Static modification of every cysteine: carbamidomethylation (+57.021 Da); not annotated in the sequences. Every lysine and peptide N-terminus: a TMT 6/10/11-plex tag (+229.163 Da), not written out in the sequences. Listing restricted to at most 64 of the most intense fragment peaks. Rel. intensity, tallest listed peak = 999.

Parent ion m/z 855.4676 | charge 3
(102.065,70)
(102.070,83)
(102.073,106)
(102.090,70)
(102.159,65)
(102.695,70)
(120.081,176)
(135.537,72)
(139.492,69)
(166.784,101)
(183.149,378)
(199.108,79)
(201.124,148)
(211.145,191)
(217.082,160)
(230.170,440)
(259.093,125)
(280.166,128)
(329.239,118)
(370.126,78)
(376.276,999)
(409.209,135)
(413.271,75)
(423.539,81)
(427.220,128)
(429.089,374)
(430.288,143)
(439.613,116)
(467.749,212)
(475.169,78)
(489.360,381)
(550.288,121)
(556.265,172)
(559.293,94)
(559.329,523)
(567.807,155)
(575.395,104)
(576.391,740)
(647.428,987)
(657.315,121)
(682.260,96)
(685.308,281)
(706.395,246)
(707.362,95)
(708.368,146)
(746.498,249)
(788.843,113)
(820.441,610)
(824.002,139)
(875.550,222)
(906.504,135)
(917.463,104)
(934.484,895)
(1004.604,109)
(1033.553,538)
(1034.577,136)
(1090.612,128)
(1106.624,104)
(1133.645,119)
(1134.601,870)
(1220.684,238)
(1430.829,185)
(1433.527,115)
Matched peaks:
* 376.276 = y1 +K
* 489.360 = y2 +I
* 576.391 = y3 +S
* 647.428 = y4 +A
* 746.498 = y5 +V
* 329.239 = b1 +V
* 430.288 = b2 +T
* 559.329 = b3 +E
* 706.395 = b4 +F
* 820.441 = b5 +N
* 934.484 = b6 +N
* 1033.553 = b7 +V
* 1134.601 = b8 +T
* 917.463 = b6-NH3
* 183.149 = internal PL-CO
* 199.108 = internal TP
* 201.124 = internal VT
* 211.145 = internal PL
* 217.082 = internal SE
* 259.093 = internal EE
* 427.220 = internal PLSE
* 475.169 = internal SEEE
* 556.265 = internal PLSEE
* 685.308 = internal PLSEEE
* 120.081 = immonium F
* 230.170 = whole tag
Peptide matches:
  VTEFNNVTPLSEEEVASIK: very strong
Precursor error: +0.9 ppm
Intensity explained: 68%
Backbone bonds with an ion: 13 of 18
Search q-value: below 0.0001
Protein: Microtubule-associated protein 4 (Map4, Q5M7W5)
Location: 499-517
Precursor neutral mass: 2563.381 Da
Residues whose order the peaks leave open: P9-E14

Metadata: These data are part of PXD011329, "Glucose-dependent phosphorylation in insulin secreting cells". The sample derives from Rattus norvegicus. Recorded for this sample: strain: INS-1E; material: cell lysate; medium: Krebs-Ringer bicarbonate HEPES buffer; multiplexed conditions: high glucose 16.7 mM and low glucose 2.5 mM at 5, 30 and 60 min. Enzymatic digestion was performed using trypsin. Spectrometer: LTQ Orbitrap Elite.